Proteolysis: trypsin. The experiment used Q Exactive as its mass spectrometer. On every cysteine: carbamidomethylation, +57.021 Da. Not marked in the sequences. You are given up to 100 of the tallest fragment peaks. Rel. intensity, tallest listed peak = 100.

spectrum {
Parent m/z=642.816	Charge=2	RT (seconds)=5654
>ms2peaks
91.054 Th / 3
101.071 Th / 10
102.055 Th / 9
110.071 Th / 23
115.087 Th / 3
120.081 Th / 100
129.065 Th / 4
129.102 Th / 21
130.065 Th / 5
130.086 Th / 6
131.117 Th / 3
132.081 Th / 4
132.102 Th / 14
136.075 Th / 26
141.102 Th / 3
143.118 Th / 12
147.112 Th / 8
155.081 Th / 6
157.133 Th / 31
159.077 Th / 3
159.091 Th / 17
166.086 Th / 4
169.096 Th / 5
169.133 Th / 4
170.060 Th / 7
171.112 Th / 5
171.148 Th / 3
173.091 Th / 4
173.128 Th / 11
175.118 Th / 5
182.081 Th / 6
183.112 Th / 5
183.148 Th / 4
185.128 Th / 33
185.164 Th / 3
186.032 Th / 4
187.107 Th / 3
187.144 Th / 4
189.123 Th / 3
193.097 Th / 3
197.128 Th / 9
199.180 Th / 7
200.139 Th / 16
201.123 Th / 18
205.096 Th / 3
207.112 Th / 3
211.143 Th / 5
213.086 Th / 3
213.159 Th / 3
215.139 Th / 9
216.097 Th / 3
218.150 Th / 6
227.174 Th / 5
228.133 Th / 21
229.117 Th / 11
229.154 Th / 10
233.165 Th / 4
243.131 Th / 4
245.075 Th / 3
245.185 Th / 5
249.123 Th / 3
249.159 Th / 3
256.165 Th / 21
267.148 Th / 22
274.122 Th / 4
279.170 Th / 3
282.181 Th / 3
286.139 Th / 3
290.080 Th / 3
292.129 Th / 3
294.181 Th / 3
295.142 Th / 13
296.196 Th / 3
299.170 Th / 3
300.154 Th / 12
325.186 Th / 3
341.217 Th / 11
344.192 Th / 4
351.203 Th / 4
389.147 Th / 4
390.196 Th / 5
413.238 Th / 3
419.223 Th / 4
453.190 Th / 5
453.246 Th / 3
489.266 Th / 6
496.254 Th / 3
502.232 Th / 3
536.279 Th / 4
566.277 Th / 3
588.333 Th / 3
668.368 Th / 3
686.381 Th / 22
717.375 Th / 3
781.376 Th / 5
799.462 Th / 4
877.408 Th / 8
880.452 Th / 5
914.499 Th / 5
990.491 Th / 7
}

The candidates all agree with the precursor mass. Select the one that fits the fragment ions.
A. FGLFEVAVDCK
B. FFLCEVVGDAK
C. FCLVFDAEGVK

Answer: B
Matched b and y fragment ions: 2 for A, 9 for B and 2 for C.

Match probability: 0.99
Fragment assignments: 147.11 (y1), 218.15 (y2), 390.20 (y4), 489.27 (y5), 588.33 (y6), 717.38 (y7), 877.41 (y8), 990.49 (y9), 295.14 (b2), 129.10 (y1-H2O), 130.09 (y1-NH3), 200.14 (y2-H2O), 201.12 (y2-NH3), 267.15 (a2), 256.17 (int(VVG)), 389.15 (int(CEV)), 502.23 (int(LCEV)), 102.06 (immonium E), 120.08 (immonium F)